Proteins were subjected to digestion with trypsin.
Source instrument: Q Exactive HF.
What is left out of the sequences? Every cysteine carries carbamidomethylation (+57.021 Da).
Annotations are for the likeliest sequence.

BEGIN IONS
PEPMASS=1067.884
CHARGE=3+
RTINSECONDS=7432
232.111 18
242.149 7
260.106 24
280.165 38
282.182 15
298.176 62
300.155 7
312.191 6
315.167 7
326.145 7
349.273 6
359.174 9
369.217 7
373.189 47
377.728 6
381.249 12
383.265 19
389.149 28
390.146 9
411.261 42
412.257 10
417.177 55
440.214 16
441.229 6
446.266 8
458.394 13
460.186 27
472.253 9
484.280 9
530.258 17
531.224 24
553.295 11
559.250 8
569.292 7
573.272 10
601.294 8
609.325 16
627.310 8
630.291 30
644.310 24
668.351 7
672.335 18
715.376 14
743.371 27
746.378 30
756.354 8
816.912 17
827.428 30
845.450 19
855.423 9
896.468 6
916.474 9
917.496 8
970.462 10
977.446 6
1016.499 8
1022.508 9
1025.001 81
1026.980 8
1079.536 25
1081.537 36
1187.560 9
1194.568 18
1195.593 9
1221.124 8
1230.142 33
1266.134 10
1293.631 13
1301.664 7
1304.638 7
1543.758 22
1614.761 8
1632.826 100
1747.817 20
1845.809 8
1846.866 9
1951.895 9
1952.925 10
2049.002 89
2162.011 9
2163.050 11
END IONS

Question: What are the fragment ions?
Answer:
446.266	y4+
609.325	y5+ +Y
746.378	y6+ +H
845.450	y7+ +V
916.474	y8+ +A
1079.536	y9+ +Y
1194.568	y10+ +D
1293.631	y11+ +V
1632.826	y14+ +PEL
816.912	y14++
1747.817	y15+ +D
1951.895	y17+ +GF
2049.002	y18+ +P
1025.001	y18++
1081.537	y19++ +L
1230.142	y22++ +PTV
373.189	b3+ +IVC
472.253	b4+ +V
601.294	b5+ +E
672.335	b6+ +A
743.371	b7+ +A
315.167	y3-H2O+
827.428	y7-H2O+
1016.499	y18-NH3++
1221.124	y22-H2O++
1022.508	b10-H2O+
715.376	a7+
232.111	internal-VC-CO
260.106	internal-VC
280.165	internal-PTV-H2O
298.176	internal-PTV
300.155	internal-VEA
359.174	internal-VCV
389.149	internal-CVE
411.261	internal-PTVL
417.177	internal-PGFD
460.186	internal-CVEA

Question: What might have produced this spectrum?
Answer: IVCVEAAPTVLPGFDPELVDYAVHYLEGK
Posterior probability: 90%

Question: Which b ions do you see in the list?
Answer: b3, b4, b5, b6 and b7.

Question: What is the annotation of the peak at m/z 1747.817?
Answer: The ion at m/z 1747.817 is y15+, corresponding to the last 15 residues (DPELVDYAVHYLEGK), charge 1+.

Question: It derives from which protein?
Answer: NAD-disulfide oxidoreductase (BATR1942_13880, A0ABM5M0M1), residues 197 to 225.

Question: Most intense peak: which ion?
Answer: Ion y14+ is the peak at m/z 1632.826: the last 14 residues (PELVDYAVHYLEGK), charge 1+.